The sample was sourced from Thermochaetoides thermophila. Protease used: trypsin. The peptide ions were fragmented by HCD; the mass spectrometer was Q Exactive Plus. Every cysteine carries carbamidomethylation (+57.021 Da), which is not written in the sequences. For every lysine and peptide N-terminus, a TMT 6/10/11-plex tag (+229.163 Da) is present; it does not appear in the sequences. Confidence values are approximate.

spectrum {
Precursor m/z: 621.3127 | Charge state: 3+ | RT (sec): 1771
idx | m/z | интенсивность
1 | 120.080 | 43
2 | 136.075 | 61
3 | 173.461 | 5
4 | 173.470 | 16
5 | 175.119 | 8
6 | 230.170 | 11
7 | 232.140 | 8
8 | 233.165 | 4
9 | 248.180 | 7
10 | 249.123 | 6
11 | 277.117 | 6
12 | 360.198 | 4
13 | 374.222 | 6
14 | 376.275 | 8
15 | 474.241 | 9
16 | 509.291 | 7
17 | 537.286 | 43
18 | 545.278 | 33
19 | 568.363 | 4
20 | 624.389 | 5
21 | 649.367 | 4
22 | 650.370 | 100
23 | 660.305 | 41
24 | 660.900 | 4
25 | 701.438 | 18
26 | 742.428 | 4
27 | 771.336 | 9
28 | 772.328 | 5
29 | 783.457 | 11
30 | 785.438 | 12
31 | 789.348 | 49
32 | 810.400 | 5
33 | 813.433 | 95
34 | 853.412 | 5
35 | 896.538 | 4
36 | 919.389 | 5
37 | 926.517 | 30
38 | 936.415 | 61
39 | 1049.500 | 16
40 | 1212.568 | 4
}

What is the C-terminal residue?
That is arginine (R).

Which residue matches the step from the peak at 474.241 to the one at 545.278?
Gap of 71.037 observed, consistent with residue mass 71.037 for alanine (A).

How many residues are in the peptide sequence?
14 amino acid residues.

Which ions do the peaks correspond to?
- 175.119: y1 +R
- 232.140: y2 +G
- 360.198: y3 +Q
- 474.241: y4 +N
- 545.278: y5 +A
- 660.305: y6 +D
- 789.348: y7 +E
- 936.415: y8 +F
- 1049.500: y9 +L
- 1212.568: y10 +Y
- 374.222: b2 +GS
- 537.286: b3 +Y
- 650.370: b4 +I
- 813.433: b5 +Y
- 926.517: b6 +L
- 771.336: y7-H2O
- 772.328: y7-NH3
- 919.389: y8-NH3
- 509.291: a3
- 785.438: a5
- 249.123: FE-CO internal
- 277.117: FE internal
- 120.080: F immonium
- 136.075: Y immonium
- 230.170: tag ion

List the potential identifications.
GSYIYLFEDANQGR (99%)

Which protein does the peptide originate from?
RNA recognition motif-containing protein (CTHT_0055180, G0SBX9, Chaetomium thermophilum), residues 36 to 49.

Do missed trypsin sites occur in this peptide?
Count: 0.

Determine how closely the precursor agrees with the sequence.
Compared with the calculated m/z (621.3142), the error amounts to -2.5 ppm.

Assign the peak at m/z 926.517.
At m/z 926.517: b6, corresponding to the first 6 residues (GSYIYL), charge 1+.